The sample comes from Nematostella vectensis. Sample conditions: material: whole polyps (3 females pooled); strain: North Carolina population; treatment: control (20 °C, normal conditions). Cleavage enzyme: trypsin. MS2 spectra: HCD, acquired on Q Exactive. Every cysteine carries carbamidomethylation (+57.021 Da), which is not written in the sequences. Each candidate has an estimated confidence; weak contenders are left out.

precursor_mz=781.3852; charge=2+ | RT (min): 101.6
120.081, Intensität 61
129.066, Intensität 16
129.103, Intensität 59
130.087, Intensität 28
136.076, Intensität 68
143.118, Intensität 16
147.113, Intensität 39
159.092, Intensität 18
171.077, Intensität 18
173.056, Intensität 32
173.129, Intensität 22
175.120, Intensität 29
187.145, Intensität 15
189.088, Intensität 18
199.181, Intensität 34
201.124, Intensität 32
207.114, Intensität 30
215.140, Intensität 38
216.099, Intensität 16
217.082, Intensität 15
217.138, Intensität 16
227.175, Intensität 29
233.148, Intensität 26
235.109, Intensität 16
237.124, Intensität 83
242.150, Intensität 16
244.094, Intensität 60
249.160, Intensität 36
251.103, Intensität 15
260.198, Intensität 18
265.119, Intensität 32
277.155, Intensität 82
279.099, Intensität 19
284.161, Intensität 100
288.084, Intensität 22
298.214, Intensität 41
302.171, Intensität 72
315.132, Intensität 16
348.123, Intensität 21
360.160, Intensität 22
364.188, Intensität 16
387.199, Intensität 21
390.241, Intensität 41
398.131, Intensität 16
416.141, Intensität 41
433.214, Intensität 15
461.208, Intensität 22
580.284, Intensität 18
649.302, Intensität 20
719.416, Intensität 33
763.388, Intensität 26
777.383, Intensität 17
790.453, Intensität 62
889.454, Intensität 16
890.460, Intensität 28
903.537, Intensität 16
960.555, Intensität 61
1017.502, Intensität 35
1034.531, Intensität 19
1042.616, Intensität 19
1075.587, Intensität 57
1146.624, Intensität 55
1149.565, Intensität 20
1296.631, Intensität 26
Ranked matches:
#1 GDDGAADGLASQMLLK (confidence 0.99)
Mods: none
Molecular formula: C64H108N18O25S
Error: +6.7 ppm
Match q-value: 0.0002
Observed mass: 1560.756 Da
Order not fixed by the main ion series: G1-D2, G4-A5, S11-L14
Marked peaks:
mz,ion
147.113,y1
260.198,y2
719.416,y6
790.453,y7
903.537,y8
960.555,y9
1075.587,y10
1146.624,y11
173.056,b2
288.084,b3
416.141,b5
129.103,y1-H2O
130.087,y1-NH3
398.131,b5-H2O
242.150,GLA internal
244.094,DGA internal
315.132,DGAA internal